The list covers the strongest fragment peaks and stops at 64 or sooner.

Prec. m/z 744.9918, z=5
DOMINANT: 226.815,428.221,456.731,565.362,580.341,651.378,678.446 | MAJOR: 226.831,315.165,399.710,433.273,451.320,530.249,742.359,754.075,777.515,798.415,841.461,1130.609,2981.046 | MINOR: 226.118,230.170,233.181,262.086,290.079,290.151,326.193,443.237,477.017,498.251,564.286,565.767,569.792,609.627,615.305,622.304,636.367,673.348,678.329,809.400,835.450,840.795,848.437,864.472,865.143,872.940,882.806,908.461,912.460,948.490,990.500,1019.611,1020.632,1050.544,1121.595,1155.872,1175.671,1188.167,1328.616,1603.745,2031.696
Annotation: 451.320 y(1), 565.362 y(2), 678.446 y(3), 777.515 y(4), 1019.611 y(6), 1130.609 y(14)++, 754.075 y(14)+++, 840.795 y(16)+++, 864.472 y(17)+++, 433.273 b(2), 580.341 b(3), 651.378 b(4), 798.415 b(5), 912.460 b(7), 262.086 int M[+15.9949]GG, 290.151 int AFA, 990.500 int PSK[+304.2071]DEE
Interpretation: [+304.2071]-GAFAM[+15.9949]GGM[+15.9949]AAFIPSK[+304.2071]DEEHNNQVLNK[+304.2071], confident, 99%
Mods: a TMTpro tag on the N-terminus, oxidation on M5, oxidation on M8, a TMTpro tag on K15 and a TMTpro tag on K26; Chemical formula: C144[13C]21H261N37[15N]6O49S2; Theoretical neutral mass: 3719.9221 Da; Explained intensity: 37%; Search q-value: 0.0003; Measured neutral mass: 3719.923 Da

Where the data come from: The sample was digested using trypsin. The mass spectrometer used for acquisition was Orbitrap Fusion Lumos.